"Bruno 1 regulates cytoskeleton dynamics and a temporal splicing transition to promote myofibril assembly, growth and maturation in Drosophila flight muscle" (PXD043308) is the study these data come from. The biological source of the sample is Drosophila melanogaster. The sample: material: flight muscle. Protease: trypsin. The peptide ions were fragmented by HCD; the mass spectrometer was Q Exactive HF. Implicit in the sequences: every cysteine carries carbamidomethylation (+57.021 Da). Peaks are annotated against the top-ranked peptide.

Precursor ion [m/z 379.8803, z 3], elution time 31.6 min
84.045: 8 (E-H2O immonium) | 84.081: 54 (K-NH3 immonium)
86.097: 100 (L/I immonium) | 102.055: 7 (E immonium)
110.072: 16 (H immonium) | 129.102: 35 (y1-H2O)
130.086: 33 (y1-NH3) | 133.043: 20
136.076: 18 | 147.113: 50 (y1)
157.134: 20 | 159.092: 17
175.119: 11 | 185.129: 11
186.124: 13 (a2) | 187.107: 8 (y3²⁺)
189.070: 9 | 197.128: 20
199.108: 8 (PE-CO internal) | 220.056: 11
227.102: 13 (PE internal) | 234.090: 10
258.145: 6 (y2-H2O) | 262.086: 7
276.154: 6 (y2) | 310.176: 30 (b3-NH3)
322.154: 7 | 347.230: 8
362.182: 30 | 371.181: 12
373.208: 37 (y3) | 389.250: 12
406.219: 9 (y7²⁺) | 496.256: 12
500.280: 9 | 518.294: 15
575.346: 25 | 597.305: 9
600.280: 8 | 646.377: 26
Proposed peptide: NVIHSTIPEK - 0.90
Mods: none | Calculated monoisotopic mass: 1136.6190 Da | Intensity explained: 57% | From protein: Uncharacterized protein, isoform C (CG17467, Q59DP3) | Protein's organism: Drosophila melanogaster